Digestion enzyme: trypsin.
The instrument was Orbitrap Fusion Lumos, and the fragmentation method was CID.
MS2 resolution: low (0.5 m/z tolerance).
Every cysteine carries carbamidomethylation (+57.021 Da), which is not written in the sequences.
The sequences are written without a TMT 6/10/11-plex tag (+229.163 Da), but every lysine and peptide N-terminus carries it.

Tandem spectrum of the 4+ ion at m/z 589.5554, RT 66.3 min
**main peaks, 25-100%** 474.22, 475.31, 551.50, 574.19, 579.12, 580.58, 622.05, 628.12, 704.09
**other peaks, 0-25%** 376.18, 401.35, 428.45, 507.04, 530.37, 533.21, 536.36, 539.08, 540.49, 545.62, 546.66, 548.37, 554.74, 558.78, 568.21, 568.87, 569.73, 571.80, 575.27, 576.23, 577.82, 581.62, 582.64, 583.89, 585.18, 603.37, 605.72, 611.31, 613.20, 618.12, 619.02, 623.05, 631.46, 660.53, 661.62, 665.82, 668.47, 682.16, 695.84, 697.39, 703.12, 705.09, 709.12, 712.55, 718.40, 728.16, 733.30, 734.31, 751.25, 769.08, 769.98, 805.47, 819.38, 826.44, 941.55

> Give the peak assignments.
551.50 b13+++, 628.12 b15+++, 474.22 y4, 574.19 y10++, 826.44 b13++, 769.08 b12++, 712.55 b11++, 603.37 y5, 819.38 y7, 941.55 b15++

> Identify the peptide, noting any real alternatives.
  FSGIDEHGHLTIDTELEGR	very likely, 95%